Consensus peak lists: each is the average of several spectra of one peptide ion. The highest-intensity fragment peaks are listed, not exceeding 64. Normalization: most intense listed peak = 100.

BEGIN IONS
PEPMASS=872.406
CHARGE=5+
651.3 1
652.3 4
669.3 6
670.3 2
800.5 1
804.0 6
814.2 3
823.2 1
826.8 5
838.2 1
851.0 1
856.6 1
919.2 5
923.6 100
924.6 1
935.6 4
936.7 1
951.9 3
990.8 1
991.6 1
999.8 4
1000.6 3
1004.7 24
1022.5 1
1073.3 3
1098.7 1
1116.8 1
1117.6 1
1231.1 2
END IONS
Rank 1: DDNPNLPPFQRPEAEAMCTSFQENPTSFLGHYLHEVAR (0.60) / something else (0.40)
Fragment matches:
mz,ion
1004.7,b18-H2O++
669.3,b6+
935.6,y16++
652.3,b6-NH3+
999.8,y17++
1073.3,y18++
814.2,y14++
670.3,b6+ 13C

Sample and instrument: The sample was sourced from Rattus norvegicus. Precursors were fragmented using CID. The fragment scans are low resolution (about ±0.5 m/z).